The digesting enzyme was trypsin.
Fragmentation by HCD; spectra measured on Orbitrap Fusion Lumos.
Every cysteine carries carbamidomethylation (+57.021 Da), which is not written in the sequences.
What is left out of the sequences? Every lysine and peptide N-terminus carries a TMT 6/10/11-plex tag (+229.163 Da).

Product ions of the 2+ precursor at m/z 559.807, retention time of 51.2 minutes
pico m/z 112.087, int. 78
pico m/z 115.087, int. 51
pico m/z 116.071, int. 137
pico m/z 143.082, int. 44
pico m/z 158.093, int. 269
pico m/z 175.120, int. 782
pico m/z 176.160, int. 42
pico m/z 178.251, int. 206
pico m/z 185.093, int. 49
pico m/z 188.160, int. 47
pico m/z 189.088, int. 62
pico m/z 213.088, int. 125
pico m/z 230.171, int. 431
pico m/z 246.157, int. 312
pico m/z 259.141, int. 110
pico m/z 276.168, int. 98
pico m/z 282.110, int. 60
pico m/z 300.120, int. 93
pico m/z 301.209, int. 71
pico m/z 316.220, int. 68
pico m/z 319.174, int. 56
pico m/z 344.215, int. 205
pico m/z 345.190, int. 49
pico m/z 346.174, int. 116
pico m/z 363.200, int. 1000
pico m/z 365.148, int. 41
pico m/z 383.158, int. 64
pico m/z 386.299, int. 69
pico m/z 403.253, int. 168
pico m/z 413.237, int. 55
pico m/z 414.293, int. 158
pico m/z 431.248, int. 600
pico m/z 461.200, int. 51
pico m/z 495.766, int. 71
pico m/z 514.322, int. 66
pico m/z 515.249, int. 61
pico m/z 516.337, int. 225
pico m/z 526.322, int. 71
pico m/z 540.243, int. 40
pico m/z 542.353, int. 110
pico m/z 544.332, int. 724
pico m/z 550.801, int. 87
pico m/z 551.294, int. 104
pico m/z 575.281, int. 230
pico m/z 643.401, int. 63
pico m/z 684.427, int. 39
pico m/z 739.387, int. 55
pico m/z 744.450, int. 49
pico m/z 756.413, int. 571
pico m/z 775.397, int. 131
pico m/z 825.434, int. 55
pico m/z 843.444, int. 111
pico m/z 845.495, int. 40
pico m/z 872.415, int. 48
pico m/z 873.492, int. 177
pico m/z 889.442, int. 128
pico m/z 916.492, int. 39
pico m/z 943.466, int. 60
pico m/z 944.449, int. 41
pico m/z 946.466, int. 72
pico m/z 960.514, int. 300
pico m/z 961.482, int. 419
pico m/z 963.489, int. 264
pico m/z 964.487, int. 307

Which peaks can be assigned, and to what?
175.120 -> y1 +R | 276.168 -> y2 +T | 363.200 -> y3 +S | 575.281 -> y5 +PD | 775.397 -> y7 +SL | 344.215 -> b1 +N | 431.248 -> b2 +S | 544.332 -> b3 +L | 756.413 -> b5 +PD | 843.444 -> b6 +S | 158.093 -> y1-NH3 | 259.141 -> y2-NH3 | 345.190 -> y3-H2O | 346.174 -> y3-NH3 | 461.200 -> y4-NH3 | 413.237 -> b2-H2O | 526.322 -> b3-H2O | 739.387 -> b5-NH3 | 825.434 -> b6-H2O | 316.220 -> a1 | 403.253 -> a2 | 516.337 -> a3 | 550.801 -> precursor-H2O++ | 551.294 -> precursor-NH3++ | 185.093 -> int PD-CO | 189.088 -> int ST | 213.088 -> int PD | 282.110 -> int PDS-H2O | 300.120 -> int PDS | 112.087 -> imm R-NH3 | 230.171 -> cleaved tag

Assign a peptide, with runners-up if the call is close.
* NSLPDSTR, 99%

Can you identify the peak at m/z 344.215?
The peak at m/z 344.215 is assigned to b1, which represents the first residue (N), charge 1+.

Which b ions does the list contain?
b1, b2, b3, b5 and b6.

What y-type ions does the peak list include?
y1, y2, y3, y5 and y7.